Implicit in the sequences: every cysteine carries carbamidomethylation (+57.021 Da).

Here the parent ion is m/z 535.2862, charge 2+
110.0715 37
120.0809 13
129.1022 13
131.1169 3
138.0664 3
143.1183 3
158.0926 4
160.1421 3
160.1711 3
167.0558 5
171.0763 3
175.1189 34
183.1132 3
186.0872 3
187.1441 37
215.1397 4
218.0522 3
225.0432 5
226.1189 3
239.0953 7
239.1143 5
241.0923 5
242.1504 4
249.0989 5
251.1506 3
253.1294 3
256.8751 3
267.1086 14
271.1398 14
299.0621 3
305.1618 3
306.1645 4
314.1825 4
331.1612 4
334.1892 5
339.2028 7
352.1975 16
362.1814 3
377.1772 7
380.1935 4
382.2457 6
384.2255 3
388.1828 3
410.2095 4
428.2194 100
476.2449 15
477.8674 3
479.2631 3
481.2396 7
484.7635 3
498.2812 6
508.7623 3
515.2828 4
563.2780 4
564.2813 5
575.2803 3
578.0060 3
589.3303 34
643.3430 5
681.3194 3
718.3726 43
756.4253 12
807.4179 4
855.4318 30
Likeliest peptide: TIHELVSDR
Assignment confidence: high, 99%
Calculated mass: 1068.5564 Da; Error: +1.4 ppm; Species: Phaffia rhodozyma; Measured neutral mass: 1068.558 Da; Order taken from the database: S7-D8
Ions assigned: 175.12 y1, 377.18 y3, 476.24 y4, 589.33 y5, 718.37 y6, 855.43 y7, 428.22 y7++, 484.76 y8++, 215.14 b2, 352.20 b3, 481.24 b4, 158.09 y1-NH3, 334.19 b3-H2O, 187.14 a2, 239.11 int HE-CO, 249.10 int HE-H2O, 251.15 int IH, 267.11 int HE, 362.18 int IHE-H2O, 380.19 int IHE, 479.26 int HELV, 110.07 imm. H

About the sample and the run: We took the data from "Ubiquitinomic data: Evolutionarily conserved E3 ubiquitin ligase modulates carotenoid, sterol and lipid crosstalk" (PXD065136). In terms of species, the sample is from Phaffia rhodozyma. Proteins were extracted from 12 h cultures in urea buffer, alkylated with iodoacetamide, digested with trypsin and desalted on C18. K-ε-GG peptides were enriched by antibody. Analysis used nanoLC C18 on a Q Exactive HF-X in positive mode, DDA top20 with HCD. Experimental condition: strain: CBS 6938; genotype: wild type; material: cells; time: 12 h culture; extract: K-ε-GG ubiquitin remnant peptide enrichment. Digestion of the proteins employed trypsin. Instrument: Q Exactive HF-X, HCD.